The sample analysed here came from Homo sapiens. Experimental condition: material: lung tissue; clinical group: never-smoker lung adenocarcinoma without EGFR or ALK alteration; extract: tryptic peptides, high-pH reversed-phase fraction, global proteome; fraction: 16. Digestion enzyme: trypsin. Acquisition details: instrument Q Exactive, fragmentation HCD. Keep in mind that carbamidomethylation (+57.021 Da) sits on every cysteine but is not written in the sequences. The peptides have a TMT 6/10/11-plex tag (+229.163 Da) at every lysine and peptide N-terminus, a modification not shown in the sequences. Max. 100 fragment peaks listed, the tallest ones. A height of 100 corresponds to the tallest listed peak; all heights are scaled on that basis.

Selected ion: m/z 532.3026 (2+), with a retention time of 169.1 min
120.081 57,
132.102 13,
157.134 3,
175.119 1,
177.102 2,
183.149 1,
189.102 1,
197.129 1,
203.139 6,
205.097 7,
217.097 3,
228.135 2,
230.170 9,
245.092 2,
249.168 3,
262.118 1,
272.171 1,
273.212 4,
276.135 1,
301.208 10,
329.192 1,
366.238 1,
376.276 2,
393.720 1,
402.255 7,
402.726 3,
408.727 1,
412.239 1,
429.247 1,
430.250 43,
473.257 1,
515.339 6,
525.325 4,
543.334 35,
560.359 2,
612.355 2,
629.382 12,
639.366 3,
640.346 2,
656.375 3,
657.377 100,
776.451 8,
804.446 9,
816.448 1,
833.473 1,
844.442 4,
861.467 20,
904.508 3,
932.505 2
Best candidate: AELNFGAI
Probability: 0.99
Elemental formula: C46[13C]4H79N10[15N]O14; Calculated mass: 1062.5913 Da; Explained intensity: 91%; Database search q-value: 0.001; Organism: Homo sapiens; Observed mass: 1062.591 Da; Cleavage: one end was not made by the enzyme; Residues whose order the peaks leave open: none
Marked peaks:
y1	132.102
y2	203.139
b1	301.208
b2	430.250
b3	543.334
b4	657.377
b5	804.446
b6	861.467
b7	932.505
b2-18	412.239
b3-18	525.325
b4-18	639.366
b4-17	640.346
b6-17	844.442
a1	273.212
a2	402.255
a3	515.339
a4	629.382
a5	776.451
a6	833.473
a7	904.508
internal FG-28	177.102
internal FG	205.097
internal LN	228.135
internal NF	262.118
internal FGA	276.135
F immonium	120.081
cleaved tag	230.170